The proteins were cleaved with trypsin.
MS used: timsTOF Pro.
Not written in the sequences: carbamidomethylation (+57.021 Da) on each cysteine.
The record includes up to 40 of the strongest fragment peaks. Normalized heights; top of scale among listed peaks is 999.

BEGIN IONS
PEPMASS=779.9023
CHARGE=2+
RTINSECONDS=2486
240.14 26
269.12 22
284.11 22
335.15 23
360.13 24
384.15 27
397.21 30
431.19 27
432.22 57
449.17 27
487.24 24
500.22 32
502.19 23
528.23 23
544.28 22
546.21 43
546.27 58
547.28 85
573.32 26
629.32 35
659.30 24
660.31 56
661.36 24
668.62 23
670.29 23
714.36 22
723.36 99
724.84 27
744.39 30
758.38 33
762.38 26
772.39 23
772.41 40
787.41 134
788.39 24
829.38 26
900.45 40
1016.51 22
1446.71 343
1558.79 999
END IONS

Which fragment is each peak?
397.21: b4; 432.22: y4; 544.28: b5; 546.27: y5; 659.30: b6; 723.36: y14(2+); 744.39: a7; 772.39: b7; 787.41: y8; 900.45: b9; 1558.79: parent

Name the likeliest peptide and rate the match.
LPGEFDIGAINPGMK (99%)

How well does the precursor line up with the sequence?
theoretical_mz=779.9003; error=+2.5 ppm.

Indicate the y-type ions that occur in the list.
y4, y5, y8 and y14.

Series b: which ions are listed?
b4, b5, b6, b7 and b9.

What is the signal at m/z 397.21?
The signal at m/z 397.21 is annotated b4: the first 4 residues (LPGE), charge 1+.